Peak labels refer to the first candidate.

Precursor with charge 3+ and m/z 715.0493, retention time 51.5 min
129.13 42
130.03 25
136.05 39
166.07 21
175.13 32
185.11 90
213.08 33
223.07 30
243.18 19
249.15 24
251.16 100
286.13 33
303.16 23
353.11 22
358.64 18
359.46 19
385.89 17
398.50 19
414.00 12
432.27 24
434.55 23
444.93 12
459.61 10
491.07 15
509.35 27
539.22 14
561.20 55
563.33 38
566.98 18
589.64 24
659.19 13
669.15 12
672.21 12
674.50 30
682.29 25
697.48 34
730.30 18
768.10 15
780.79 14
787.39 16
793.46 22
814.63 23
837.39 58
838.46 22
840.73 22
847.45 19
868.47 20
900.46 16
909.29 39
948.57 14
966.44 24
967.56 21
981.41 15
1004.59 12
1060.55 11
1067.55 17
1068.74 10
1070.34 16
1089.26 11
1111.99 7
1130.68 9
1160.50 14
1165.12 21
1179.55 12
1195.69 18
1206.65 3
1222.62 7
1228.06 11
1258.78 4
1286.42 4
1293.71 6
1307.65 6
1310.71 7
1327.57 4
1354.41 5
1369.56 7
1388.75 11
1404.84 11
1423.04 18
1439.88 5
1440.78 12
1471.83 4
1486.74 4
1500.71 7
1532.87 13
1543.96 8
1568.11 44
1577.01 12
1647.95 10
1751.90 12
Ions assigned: 185.11 -> a2; 837.39 -> y6; 561.20 -> y4; 909.29 -> y14 2+; 136.05 -> immonium Y; 286.13 -> y2-NH3; 213.08 -> b2; 175.13 -> y1; 674.50 -> y5; 682.29 -> y16 3+; 432.27 -> y3; 966.44 -> y7; 303.16 -> y2; 840.73 -> y13 2+; 838.46 -> y6 13C; 847.45 -> b14-H2O 2+; 1195.69 -> y9; 1067.55 -> y8; 900.46 -> y14-H2O 2+; 948.57 -> b8; 539.22 -> b9 2+; 1068.74 -> y8 13C; 1310.71 -> y10; 1293.71 -> y10-NH3
Candidate peptides: {"VILHLKEDQTEYIEEKR": "secure"}
Modifications: none; Theoretical neutral mass: 2142.1321 Da; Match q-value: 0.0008

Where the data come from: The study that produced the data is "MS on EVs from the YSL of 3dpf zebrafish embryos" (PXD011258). This one is from Danio rerio. For digestion, trypsin was used. Fragment spectra were generated by HCD and measured on LTQ Orbitrap. Fragment masses are of low resolution, good to about 0.5 m/z.